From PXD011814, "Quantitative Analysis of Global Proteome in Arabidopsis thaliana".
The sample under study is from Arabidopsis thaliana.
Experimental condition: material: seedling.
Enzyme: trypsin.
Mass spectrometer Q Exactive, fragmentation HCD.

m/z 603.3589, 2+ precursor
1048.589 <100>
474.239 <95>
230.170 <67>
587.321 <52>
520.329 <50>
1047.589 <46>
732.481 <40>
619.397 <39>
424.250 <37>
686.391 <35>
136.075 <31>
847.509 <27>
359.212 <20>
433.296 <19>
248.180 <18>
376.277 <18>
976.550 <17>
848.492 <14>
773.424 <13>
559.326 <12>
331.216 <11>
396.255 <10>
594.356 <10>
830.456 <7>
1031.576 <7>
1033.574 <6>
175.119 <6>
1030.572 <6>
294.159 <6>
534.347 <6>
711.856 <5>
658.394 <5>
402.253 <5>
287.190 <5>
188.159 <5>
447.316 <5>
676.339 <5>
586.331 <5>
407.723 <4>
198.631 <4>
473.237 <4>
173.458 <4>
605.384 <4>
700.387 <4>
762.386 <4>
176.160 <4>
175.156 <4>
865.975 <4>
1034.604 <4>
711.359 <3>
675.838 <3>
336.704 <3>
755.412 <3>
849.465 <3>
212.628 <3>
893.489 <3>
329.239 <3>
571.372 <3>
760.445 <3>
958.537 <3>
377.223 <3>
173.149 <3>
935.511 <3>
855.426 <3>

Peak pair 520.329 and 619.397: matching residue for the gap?
Subtraction gives 99.068, which matches the residue mass of valine (V) (99.068).

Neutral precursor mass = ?
1204.703 Da, where the mass equals 2 times (m/z − 1.00728).

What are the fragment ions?
230.170	cleaved tag
331.216	a1
359.212	b1
376.277	y1
433.296	y2
474.239	b2
520.329	y3
559.326	a3
587.321	b3
594.356	p-H2O 2+
619.397	y4
658.394	a4
686.391	b4
732.481	y5
755.412	b5-H2O
773.424	b5
847.509	y6

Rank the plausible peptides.
(+229.16)-EDIVSGK(+229.16)
Estimated probability: 99%

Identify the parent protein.
Peptidyl-prolyl cis-trans isomerase Pin1 (PIN1, Q9SL42), residues 50 to 56.

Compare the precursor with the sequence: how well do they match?
Against the calculated m/z of 603.3607, the error is -3.0 ppm.

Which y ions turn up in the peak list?
y1, y2, y3, y4, y5 and y6.

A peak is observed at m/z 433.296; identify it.
You are looking at y2 at m/z 433.296, which corresponds to the last 2 residues (GK), charge 1+.